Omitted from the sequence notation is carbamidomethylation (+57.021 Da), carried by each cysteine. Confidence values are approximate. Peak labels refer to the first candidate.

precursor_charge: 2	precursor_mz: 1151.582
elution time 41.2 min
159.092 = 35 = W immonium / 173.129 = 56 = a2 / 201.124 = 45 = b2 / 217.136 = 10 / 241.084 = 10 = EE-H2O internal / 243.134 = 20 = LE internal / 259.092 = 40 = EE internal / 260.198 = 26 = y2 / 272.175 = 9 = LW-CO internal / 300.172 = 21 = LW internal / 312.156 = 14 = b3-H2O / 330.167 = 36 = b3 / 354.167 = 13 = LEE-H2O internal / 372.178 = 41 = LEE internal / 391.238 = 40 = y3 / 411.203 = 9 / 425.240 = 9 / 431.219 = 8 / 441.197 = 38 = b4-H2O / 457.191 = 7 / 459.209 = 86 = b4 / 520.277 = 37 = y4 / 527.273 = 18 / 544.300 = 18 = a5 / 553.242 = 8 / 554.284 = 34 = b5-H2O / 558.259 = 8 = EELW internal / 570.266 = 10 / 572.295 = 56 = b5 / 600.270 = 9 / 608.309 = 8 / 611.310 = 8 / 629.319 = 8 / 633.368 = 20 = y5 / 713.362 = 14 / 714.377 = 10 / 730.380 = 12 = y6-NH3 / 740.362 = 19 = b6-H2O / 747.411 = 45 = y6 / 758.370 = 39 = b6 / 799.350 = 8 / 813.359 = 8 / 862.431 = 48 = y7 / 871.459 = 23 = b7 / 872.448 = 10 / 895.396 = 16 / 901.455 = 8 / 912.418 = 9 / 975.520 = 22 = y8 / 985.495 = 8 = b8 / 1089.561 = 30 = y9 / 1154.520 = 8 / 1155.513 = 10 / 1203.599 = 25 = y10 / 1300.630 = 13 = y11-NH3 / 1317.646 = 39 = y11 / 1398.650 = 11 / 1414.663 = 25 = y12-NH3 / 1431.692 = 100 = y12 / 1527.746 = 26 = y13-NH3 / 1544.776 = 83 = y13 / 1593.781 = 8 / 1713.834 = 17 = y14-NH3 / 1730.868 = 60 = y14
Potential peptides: {"SLEELWLNNNNIDNLEMIK": "90%"}
Formula: C100H160N26O34S | Share of listed intensity explained: 85% | Backbone bonds with an ion: 16 of 18 | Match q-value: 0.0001

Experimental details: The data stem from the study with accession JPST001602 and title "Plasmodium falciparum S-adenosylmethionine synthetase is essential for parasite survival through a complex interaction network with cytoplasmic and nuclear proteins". Sample conditions: organism: Plasmodium falciparum; strain: NF54; extract: streptavidin pull-down of biotinylated proteins; method: nanoLC-MS/MS Orbitrap Exploris 480 DDA positive mode. The digest was prepared with trypsin. Fragmentation = HCD.